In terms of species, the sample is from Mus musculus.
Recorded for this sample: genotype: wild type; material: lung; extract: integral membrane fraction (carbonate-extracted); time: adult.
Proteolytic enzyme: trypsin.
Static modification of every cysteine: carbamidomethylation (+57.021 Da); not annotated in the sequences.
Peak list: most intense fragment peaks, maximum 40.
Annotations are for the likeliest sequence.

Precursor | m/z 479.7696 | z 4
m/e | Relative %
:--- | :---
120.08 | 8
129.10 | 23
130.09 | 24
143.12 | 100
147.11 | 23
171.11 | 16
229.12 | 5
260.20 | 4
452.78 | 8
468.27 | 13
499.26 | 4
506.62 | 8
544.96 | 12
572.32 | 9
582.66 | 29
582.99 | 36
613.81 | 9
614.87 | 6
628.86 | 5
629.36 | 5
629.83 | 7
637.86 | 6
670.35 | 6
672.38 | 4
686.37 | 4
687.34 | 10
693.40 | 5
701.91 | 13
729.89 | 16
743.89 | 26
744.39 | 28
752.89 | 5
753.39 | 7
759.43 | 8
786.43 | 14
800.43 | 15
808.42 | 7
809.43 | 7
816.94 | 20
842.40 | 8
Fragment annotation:
| m/z | ion |
|---|---|
| 147.11 | y1+ +K |
| 260.20 | y2+ +L |
| 452.78 | y7++ |
| 701.91 | y11++ |
| 468.27 | y11+++ |
| 759.43 | y12++ +D |
| 506.62 | y12+++ |
| 816.94 | y13++ +D |
| 544.96 | y13+++ |
| 582.66 | y14+++ +L |
| 171.11 | b2+ +GL |
| 129.10 | y1-H2O+ |
| 130.09 | y1-NH3+ |
| 693.40 | y11-NH3++ |
| 808.42 | y13-NH3++ |
| 143.12 | a2+ |
| 229.12 | LD internal |
| 499.26 | DLRN internal |
| 120.08 | immonium F |
| 582.99 | y14+++ isotope |
Likeliest peptide: GLLDDLRNDLDRLFLK (0.90)
Mods: none; Formula: C85H142N24O26; Bonds covered: 7 of 15; Protein: Cytoskeleton-associated protein 4 (Ckap4, Q8BMK4); Residues: 552-567; Species: Mus musculus; Measured neutral mass: 1915.049 Da; Residues whose order the peaks leave open: G1-L2, L6-D9, L10-F14